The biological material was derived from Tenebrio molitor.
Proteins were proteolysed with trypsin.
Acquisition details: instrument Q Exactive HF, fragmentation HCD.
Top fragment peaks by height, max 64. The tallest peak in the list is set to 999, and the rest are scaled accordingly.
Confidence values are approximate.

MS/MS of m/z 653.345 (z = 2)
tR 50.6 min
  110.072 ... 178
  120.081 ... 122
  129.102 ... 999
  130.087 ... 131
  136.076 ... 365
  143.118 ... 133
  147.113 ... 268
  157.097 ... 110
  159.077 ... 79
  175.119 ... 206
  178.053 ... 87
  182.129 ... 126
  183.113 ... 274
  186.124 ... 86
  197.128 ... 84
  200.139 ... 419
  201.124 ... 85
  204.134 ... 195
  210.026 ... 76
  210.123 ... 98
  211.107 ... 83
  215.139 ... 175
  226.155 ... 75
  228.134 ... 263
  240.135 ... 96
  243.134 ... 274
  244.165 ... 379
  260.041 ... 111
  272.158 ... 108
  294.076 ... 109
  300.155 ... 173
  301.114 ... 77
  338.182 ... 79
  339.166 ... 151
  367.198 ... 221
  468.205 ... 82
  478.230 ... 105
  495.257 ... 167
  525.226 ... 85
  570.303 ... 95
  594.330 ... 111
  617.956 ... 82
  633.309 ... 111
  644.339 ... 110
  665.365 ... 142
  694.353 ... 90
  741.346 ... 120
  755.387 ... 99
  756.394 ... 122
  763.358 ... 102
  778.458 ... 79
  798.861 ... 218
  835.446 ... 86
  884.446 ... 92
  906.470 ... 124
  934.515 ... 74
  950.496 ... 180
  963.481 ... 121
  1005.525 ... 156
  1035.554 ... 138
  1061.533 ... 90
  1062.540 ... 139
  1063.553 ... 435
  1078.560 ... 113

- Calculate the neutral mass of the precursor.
  That works out to 1304.675 Da: (m/z − 1.00728) × 2.

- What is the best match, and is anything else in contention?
  QVQGDLAVQYGK
Confidence: 0.99
Close rivals: nothing close

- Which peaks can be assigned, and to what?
  147.113 (y1) | 204.134 (y2) | 367.198 (y3) | 495.257 (y4) | 594.330 (y5) | 665.365 (y6) | 950.496 (y9) | 1078.560 (y10) | 228.134 (b2) | 129.102 (y1-H2O) | 130.087 (y1-NH3) | 186.124 (y2-H2O) | 478.230 (y4-NH3) | 1061.533 (y10-NH3) | 210.123 (b2-H2O) | 211.107 (b2-NH3) | 338.182 (b3-H2O) | 339.166 (b3-NH3) | 694.353 (b7-H2O) | 200.139 (a2) | 644.339 (prec-H2O++) | 300.155 (internal DLA) | 301.114 (internal QGD) | 136.076 (immonium Y)

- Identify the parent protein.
  Apolipophorin (GEV33_014302, A0A8J6LD42), residues 1777 to 1788.

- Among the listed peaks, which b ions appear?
  b2.